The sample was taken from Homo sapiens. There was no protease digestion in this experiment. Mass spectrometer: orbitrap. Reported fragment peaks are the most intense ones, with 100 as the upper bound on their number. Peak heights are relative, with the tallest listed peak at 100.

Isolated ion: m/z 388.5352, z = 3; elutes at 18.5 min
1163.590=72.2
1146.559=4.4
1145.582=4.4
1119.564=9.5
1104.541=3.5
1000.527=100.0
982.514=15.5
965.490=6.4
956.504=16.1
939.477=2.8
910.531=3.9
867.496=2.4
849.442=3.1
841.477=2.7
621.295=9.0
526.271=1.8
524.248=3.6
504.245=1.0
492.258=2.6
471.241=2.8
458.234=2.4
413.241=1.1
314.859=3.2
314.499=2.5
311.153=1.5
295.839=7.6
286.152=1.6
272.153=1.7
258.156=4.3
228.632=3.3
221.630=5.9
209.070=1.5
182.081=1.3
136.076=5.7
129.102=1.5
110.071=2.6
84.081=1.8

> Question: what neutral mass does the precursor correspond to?
1162.584 Da. Working: subtract the proton mass 1.00728 from the m/z, then multiply by 3.

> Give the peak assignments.
1163.590	precursor
982.514	b8
621.295	y5
965.490	b8-NH3
221.630	b3++
136.076	imm. Y
258.156	a2
524.248	y4
867.496	b7
526.271	b4-NH3
272.153	b4++
286.152	b2
311.153	y5++
182.081	y1
504.245	y8++

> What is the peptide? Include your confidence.
RERTPARDY 99%

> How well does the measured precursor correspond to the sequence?
The error is -0.5 ppm, given a calculated m/z of 388.5354.